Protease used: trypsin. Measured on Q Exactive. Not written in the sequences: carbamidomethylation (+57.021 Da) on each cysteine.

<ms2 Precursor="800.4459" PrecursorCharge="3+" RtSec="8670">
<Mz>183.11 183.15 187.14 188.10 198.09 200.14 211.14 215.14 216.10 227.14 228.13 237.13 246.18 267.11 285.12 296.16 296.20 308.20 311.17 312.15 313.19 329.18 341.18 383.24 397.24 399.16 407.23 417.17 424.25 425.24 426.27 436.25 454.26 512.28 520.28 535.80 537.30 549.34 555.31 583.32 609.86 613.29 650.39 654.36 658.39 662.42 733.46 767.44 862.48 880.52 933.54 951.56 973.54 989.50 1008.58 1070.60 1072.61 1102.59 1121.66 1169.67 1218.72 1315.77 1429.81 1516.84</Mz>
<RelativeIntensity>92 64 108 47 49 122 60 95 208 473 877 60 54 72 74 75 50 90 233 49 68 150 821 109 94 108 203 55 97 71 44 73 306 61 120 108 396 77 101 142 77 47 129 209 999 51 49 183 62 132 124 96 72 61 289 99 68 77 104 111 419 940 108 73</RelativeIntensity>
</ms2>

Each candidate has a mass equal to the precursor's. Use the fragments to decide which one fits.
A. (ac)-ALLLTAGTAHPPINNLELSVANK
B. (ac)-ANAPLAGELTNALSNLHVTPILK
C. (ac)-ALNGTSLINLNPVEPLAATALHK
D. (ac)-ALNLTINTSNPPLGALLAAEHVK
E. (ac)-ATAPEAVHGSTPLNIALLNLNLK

Best fit: D
Looking at matched b and y ions, we get 1 for A, 2 for B, 2 for C, 21 for D and 0 for E.

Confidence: 99%
Annotation:
internal-PL-CO: 183.15
internal-LT-CO: 187.14
internal-NT-CO: 188.10
internal-NT-H2O: 198.09
internal-LN-CO: 200.14
internal-PL: 211.14
internal-LT: 215.14
internal-NT: 216.10
b2: 227.14
internal-LN: 228.13
internal-HV: 237.13
y2: 246.18
internal-EH: 267.11
internal-PPL: 308.20
internal-NLT-H2O: 311.17
a3: 313.19
internal-NLT: 329.18
b3: 341.18
y3: 383.24
internal-NTSN: 417.17
a4: 426.27
b4-H2O: 436.25
b4: 454.26
y4: 512.28
b5-H2O: 537.30
internal-PPLGAL: 549.34
b5: 555.31
y5: 583.32
y12++: 609.86
b6-H2O: 650.39
y6: 654.36
y13++: 658.39
y7: 767.44
y8: 880.52
y9: 951.56
y19++: 973.54
y10: 1008.58
y11: 1121.66
y12: 1218.72
y13: 1315.77
y14: 1429.81
y15: 1516.84